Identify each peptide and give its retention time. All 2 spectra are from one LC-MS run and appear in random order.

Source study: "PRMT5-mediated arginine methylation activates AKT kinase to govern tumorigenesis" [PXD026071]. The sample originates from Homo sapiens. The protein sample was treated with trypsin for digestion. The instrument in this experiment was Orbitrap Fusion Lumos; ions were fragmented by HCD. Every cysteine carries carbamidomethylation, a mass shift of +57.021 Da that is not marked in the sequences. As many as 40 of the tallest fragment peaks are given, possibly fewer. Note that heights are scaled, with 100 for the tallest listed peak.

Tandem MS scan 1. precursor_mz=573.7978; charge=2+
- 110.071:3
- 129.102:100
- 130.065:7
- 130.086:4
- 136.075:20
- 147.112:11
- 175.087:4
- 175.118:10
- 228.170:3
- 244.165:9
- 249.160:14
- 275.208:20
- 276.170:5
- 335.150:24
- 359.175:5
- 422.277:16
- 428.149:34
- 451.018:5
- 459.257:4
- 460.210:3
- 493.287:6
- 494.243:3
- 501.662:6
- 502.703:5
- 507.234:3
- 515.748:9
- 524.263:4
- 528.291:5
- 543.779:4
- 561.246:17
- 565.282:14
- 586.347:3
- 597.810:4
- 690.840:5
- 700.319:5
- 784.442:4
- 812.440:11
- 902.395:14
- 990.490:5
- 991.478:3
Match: VKW[Oxidation]RPECR [0.90]
Annotated peaks: 175.118 = y1+ | 228.170 = b2+ | 335.150 = y2+ | 359.175 = y5++ | 460.210 = y6++ | 515.748 = y7-NH3++ | 524.263 = y7++ | 561.246 = y4+ | 565.282 = precursor-NH3++ | 586.347 = b4+ | 700.319 = y5-NH3+ | 784.442 = a6+ | 812.440 = b6+ | 902.395 = y6-NH3+
Retention time: 30.8 min

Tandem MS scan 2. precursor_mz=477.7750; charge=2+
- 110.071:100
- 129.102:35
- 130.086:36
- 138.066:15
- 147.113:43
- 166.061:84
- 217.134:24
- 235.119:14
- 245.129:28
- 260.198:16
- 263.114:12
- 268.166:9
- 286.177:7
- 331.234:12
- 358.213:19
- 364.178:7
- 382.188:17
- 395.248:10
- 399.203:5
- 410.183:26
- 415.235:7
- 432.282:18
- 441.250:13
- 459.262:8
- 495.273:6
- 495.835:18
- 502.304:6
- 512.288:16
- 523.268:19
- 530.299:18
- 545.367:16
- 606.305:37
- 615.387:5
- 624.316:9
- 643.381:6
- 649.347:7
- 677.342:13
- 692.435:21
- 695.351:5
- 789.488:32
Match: [Formyl]-HPFLTALK [0.90]
Annotated peaks: 110.071 = immonium H | 129.102 = y1-H2O+ | 130.086 = y1-NH3+ | 138.066 = a1+ | 147.113 = y1+ | 166.061 = b1+ | 217.134 = int. PF-CO | 235.119 = a2+ | 245.129 = int. PF | 260.198 = y2+ | 263.114 = b2+ | 268.166 = int. LTA-H2O | 286.177 = int. LTA | 331.234 = y3+ | 358.213 = int. PFL | 382.188 = a3+ | 395.248 = y7++ | 410.183 = b3+ | 432.282 = y4+ | 459.262 = int. PFLT | 495.273 = a4+ | 523.268 = b4+ | 530.299 = int. PFLTA | 545.367 = y5+ | 606.305 = b5-H2O+ | 624.316 = b5+ | 643.381 = int. PFLTAL | 677.342 = b6-H2O+ | 692.435 = y6+ | 695.351 = b6+ | 789.488 = y7+
Retention time: 90.2 min